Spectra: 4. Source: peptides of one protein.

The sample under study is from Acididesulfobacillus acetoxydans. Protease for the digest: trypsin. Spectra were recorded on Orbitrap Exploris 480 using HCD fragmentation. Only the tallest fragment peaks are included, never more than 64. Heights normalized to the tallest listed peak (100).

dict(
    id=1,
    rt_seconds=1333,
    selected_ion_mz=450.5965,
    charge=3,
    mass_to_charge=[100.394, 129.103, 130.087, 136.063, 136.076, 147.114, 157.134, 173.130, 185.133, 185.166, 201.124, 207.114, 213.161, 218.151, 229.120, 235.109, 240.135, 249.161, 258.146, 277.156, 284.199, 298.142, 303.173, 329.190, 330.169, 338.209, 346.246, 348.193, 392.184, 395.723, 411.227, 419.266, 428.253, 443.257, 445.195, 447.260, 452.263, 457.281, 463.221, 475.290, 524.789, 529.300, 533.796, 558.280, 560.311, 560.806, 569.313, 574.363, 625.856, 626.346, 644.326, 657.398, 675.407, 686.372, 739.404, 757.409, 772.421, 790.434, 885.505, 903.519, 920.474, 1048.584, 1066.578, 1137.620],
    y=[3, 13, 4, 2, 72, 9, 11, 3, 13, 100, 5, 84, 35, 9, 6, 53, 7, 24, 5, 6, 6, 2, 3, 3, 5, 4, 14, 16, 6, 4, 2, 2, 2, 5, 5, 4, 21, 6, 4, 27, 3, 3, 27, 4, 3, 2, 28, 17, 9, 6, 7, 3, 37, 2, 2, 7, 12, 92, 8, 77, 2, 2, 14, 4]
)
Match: VLAYLDTVEKAK
Estimated confidence: very high
Assigned peaks:
y1: 147.114
y2: 218.151
y3: 346.246
y4: 475.290
y5: 574.363
y6: 675.407
y6²⁺: 338.209
y7: 790.434
y7²⁺: 395.723
y8: 903.519
y8²⁺: 452.263
y9: 1066.578
y9²⁺: 533.796
y10: 1137.620
y10²⁺: 569.313
y11²⁺: 625.856
b2: 213.161
b3: 284.199
b4: 447.260
y1-H2O: 129.103
y1-NH3: 130.087
y2-NH3: 201.124
y4-H2O: 457.281
y6-H2O: 657.398
y7-H2O: 772.421
y8-H2O: 885.505
y8-H2O²⁺: 443.257
y9-H2O²⁺: 524.789
y10-H2O²⁺: 560.311
y10-NH3²⁺: 560.806
a2: 185.166
a4: 419.266
internal AY-CO: 207.114
internal LD: 229.120
internal AY: 235.109
internal EK-H2O: 240.135
internal YL-CO: 249.161
internal EK: 258.146
internal YL: 277.156
internal LDT: 330.169
internal LAY: 348.193
internal YLD: 392.184
internal VEKA: 428.253
internal DTVE: 445.195
internal AYLD: 463.221
imm Y: 136.076

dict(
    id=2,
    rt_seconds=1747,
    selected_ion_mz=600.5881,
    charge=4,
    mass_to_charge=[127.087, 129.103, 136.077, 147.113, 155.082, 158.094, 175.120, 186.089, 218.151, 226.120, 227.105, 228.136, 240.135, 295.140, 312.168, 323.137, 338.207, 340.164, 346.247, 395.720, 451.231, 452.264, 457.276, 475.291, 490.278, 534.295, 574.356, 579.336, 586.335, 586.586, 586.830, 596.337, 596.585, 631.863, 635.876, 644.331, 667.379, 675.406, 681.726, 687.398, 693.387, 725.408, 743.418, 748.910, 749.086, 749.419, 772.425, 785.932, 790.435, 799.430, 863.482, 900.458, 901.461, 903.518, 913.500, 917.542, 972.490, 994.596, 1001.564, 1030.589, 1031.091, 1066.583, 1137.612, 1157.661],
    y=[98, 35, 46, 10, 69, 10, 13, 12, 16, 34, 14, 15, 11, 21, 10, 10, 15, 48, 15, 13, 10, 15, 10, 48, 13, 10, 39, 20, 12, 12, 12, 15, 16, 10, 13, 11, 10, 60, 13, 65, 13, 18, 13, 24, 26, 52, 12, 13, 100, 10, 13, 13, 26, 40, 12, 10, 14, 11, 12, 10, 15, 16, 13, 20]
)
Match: GPANPEVKEKVLAYLDTVEKAK
Estimated confidence: very high
Assigned peaks:
y1: 147.113
y2: 218.151
y3: 346.247
y4: 475.291
y5: 574.356
y6: 675.406
y6²⁺: 338.207
y7: 790.435
y7²⁺: 395.720
y8: 903.518
y8²⁺: 452.264
y9: 1066.583
y10: 1137.612
y16²⁺: 917.542
y18²⁺: 1030.589
y18³⁺: 687.398
y19³⁺: 725.408
y20³⁺: 749.086
y21⁴⁺: 586.335
b2: 155.082
b3: 226.120
b4: 340.164
b12²⁺: 631.863
b13²⁺: 667.379
b14²⁺: 748.910
b17²⁺: 913.500
y1-H2O: 129.103
y4-H2O: 457.276
y7-H2O: 772.425
b4-NH3: 323.137
a2: 127.087
a4: 312.168
precursor-NH3⁴⁺: 596.337
internal AN-CO: 158.094
internal AN: 186.089
internal PE: 227.105
imm Y: 136.077
y21⁴⁺ M+1: 586.586
precursor-NH3⁴⁺ M+1: 596.585
y20³⁺ M+1: 749.419
y18²⁺ M+1: 1031.091

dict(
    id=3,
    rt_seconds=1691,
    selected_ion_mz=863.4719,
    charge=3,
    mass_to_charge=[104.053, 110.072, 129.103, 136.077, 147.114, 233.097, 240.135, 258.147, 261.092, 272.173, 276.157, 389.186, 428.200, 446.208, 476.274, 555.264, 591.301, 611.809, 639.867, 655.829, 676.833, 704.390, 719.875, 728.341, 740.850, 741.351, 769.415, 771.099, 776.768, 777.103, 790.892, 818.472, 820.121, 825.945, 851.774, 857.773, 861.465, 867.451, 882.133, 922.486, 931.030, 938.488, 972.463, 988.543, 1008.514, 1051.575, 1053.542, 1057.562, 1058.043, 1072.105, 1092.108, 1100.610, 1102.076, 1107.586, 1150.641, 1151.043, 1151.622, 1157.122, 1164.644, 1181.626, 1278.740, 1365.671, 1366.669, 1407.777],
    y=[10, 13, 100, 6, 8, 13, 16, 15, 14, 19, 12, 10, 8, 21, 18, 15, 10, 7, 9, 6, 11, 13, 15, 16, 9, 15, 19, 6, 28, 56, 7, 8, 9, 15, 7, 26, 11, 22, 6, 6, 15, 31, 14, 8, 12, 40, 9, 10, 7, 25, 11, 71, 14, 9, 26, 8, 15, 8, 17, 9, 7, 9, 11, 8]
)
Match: MEKGPANPEVKEKVLAYLDTVEK
Estimated confidence: high
Assigned peaks:
y1: 147.114
y2: 276.157
y4: 476.274
y5: 591.301
y6: 704.390
y7: 867.451
y8: 938.488
y9: 1051.575
y10: 1150.641
y11: 1278.740
y11²⁺: 639.867
y12: 1407.777
y16²⁺: 931.030
y19²⁺: 1072.105
y20²⁺: 1100.610
y21²⁺: 1164.644
y21³⁺: 776.768
b2: 261.092
b3: 389.186
b4: 446.208
b7: 728.341
b12²⁺: 655.829
b13²⁺: 719.875
b14²⁺: 769.415
b15²⁺: 825.945
b16²⁺: 861.465
b20²⁺: 1107.586
b21²⁺: 1157.122
y1-H2O: 129.103
y2-H2O: 258.147
y20-NH3²⁺: 1092.108
b4-H2O: 428.200
a2: 233.097
imm M: 104.053
imm Y: 136.077
y21³⁺ M+1: 777.103

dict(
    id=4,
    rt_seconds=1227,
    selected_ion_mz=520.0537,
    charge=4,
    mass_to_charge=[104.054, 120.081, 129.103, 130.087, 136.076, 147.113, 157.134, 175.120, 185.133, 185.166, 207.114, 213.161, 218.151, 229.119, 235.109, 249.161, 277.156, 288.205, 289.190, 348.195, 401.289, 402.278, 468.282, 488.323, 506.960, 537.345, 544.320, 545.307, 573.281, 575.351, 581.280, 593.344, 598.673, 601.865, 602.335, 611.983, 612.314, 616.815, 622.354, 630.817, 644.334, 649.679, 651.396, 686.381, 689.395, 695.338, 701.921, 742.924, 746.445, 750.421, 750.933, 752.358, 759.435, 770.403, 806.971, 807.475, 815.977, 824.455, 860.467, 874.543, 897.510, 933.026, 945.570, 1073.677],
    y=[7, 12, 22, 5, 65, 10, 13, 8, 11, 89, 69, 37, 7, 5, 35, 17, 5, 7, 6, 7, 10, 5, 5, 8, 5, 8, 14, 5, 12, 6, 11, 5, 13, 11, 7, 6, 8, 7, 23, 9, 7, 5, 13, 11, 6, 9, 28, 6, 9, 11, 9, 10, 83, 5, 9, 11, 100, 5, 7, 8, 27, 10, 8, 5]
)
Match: VLAYLDTVEKAKSKEIAAK
Estimated confidence: very high
Assigned peaks:
y1: 147.113
y2: 218.151
y3: 289.190
y4: 402.278
y7: 746.445
y8: 874.543
y9: 945.570
y10: 1073.677
y10²⁺: 537.345
y11²⁺: 601.865
y12²⁺: 651.396
y13²⁺: 701.921
y13³⁺: 468.282
y14²⁺: 759.435
y15²⁺: 815.977
y15³⁺: 544.320
y16²⁺: 897.510
y16³⁺: 598.673
y17²⁺: 933.026
y17³⁺: 622.354
b2: 213.161
b11²⁺: 602.335
y1-H2O: 129.103
y1-NH3: 130.087
y11-NH3²⁺: 593.344
y14-H2O²⁺: 750.421
y15-H2O²⁺: 806.971
a2: 185.166
internal AY-CO: 207.114
internal LD: 229.119
internal AY: 235.109
internal YL-CO: 249.161
internal YL: 277.156
internal LAY: 348.195
imm Y: 136.076
y15-H2O²⁺ M+1: 807.475
Apparently also in the isolation window: MISREMREQVENSSLIR (4+, m/z 520.27): y1 175.120, y2 288.205, y3 401.289, y4 488.323, y5 575.351, y6 689.395

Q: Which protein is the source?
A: MarR-type HTH domain (DEACI_0670, A0A8S0WW30).

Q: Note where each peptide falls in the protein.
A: MEKGPANPEVKEKVLAYLDTVEK (1-23), GPANPEVKEKVLAYLDTVEKAK (4-25), VLAYLDTVEKAK (14-25), VLAYLDTVEKAKSKEIAAK (14-32).

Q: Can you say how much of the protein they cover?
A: 44% of the protein: 32 of 73 residues.